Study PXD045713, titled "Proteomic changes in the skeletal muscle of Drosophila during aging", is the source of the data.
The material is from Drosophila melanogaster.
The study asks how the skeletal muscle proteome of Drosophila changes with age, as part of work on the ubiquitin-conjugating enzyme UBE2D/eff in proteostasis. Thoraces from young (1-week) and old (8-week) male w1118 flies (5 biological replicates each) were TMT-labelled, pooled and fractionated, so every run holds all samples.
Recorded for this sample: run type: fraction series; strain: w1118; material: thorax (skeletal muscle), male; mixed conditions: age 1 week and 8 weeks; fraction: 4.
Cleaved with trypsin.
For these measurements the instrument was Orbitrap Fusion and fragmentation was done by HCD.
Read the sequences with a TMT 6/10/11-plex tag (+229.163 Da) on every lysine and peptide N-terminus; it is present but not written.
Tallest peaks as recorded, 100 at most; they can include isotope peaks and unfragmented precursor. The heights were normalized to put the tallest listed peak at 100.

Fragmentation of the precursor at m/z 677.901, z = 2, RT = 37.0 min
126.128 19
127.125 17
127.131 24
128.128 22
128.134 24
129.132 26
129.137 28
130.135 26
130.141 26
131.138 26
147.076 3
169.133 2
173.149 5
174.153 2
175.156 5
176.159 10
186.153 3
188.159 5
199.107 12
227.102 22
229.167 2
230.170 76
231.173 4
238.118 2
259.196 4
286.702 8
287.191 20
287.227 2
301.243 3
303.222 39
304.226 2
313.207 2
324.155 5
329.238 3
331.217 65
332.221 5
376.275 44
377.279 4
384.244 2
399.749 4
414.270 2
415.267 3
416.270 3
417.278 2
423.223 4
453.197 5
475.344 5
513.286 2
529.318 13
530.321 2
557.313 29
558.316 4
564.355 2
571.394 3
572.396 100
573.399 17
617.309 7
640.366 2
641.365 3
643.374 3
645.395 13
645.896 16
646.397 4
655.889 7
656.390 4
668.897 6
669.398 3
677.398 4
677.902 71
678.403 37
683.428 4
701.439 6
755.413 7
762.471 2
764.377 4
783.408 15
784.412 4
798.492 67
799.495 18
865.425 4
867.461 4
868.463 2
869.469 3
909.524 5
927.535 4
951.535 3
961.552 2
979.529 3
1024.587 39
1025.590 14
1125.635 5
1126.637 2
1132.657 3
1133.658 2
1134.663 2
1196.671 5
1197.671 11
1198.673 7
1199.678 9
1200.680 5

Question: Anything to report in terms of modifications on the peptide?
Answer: None to report.

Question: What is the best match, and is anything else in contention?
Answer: TPEPEPVK, probability 99%

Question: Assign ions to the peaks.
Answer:
* 126.128 = reporter ion
* 127.125 = reporter ion
* 127.131 = reporter ion
* 128.128 = reporter ion
* 128.134 = reporter ion
* 129.132 = reporter ion
* 129.137 = reporter ion
* 130.135 = reporter ion
* 130.141 = reporter ion
* 131.138 = reporter ion
* 199.107 = int. PE-CO
* 227.102 = int. PE
* 230.170 = cleaved tag
* 231.173 = cleaved tag isotope
* 303.222 = a1
* 304.226 = a1 isotope
* 324.155 = int. PEP
* 331.217 = b1
* 332.221 = b1 isotope
* 376.275 = y1
* 377.279 = y1 isotope
* 399.749 = y5^2+
* 423.223 = int. PEPV
* 453.197 = int. PEPE
* 475.344 = y2
* 529.318 = a3
* 530.321 = a3 isotope
* 557.313 = b3
* 558.316 = b3 isotope
* 572.396 = y3
* 573.399 = y3 isotope
* 668.897 = parent-H2O^2+
* 669.398 = parent-H2O^2+ isotope
* 677.902 = parent^2+
* 678.403 = parent^2+ isotope
* 683.428 = y4-H2O
* 701.439 = y4
* 755.413 = a5
* 783.408 = b5
* 784.412 = b5 isotope
* 798.492 = y5
* 799.495 = y5 isotope
* 909.524 = y6-H2O
* 927.535 = y6
* 951.535 = a7
* 979.529 = b7
* 1024.587 = y7
* 1025.590 = y7 isotope